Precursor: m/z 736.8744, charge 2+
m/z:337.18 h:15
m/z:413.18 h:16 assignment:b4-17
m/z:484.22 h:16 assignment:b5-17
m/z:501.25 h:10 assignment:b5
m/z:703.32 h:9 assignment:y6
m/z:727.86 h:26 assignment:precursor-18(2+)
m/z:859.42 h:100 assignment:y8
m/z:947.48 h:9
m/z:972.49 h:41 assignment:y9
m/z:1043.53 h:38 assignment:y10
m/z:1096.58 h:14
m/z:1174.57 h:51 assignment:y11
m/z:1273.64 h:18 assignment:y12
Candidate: QAVMAIGVDEQPSK
Confidence: probable, 90%
Other candidates: -
Mods: none
Molecular formula: C62H105N17O22S
Theoretical neutral mass: 1471.7341 Da
Precursor mass error: +0.1 ppm
Backbone bonds with an ion: 6 of 13
Precursor neutral mass: 1471.734 Da
Residues the ladder does not order: Q1-A2, G7-V8, D9-K14

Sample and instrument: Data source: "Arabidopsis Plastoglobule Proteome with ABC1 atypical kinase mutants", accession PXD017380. The origin of the sample is Arabidopsis thaliana. Recorded for this sample: strain: Col-0; time: 2.5 weeks growth; medium: soil, 16 hour photoperiod. Digestion protease: trypsin. The instrument used was Q Exactive.